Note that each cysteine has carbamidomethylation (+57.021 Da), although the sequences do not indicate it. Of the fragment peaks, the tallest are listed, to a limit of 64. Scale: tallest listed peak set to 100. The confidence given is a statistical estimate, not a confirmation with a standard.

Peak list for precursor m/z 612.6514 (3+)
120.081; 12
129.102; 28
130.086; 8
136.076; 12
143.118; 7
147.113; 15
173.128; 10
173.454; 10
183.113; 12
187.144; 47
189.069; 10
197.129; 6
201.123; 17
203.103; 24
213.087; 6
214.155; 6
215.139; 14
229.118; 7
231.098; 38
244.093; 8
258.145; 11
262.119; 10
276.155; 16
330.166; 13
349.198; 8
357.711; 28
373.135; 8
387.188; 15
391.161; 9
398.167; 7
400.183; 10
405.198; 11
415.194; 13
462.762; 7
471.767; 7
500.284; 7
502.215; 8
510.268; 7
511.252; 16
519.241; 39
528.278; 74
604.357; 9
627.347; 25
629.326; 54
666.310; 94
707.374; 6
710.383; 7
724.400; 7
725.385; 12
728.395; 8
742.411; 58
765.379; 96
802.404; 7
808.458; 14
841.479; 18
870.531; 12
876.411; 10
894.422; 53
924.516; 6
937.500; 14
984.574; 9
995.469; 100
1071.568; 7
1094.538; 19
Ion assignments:
ion	m/z
y(1)+ +K	147.113
y(2)+ +E	276.155
y(3)+ +E	405.198
y(3)++	203.103
y(4)+ +N	519.241
y(5)+ +F	666.310
y(6)+ +V	765.379
y(7)+ +E	894.422
y(8)+ +T	995.469
y(9)+ +V	1094.538
b(2)+ +TI	215.139
b(6)+	629.326
b(7)+ +L	742.411
b(8)+ +V	841.479
b(9)++ +T	471.767
b(10)+ +E	1071.568
y(1)-H2O+	129.102
y(1)-NH3+	130.086
y(2)-H2O+	258.145
y(3)-H2O+	387.188
y(4)-NH3+	502.215
y(7)-H2O+	876.411
y(14)-H2O++	802.404
b(2)-H2O+	197.129
b(7)-H2O+	724.400
b(7)-NH3+	725.385
b(9)-H2O+	924.516
b(9)-H2O++	462.762
b(13)-H2O++	707.374
a(2)+	187.144
VT-CO internal	173.128
VT-H2O internal	183.113
VT internal	201.123
TE-H2O internal	213.087
EV internal	229.118
TE internal	231.098
NE internal	244.093
FN internal	262.119
VTE internal	330.166
NEE internal	373.135
FNE internal	391.161
DNGL internal	400.183
KDNG internal	415.194
immonium F	120.081
Leading candidate: TIKDNGLVTEVFNEEK
How sure: very high
PTMs: none | Bond coverage: 11 of 15 | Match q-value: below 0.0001 | Protein match: Amidophosphoribosyltransferase (purF, A0AA86E199) | Position in protein: 44-59 | Organism: Sulfurospirillum multivorans

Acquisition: The study's record names Sulfurospirillum multivorans and Sulfurospirillum cavolei NBRC 109482. The sample: material: cells; extract: crude extract, short SDS gel cleanup. The sample was digested using trypsin. Instrument = Orbitrap Fusion; fragmentation = HCD.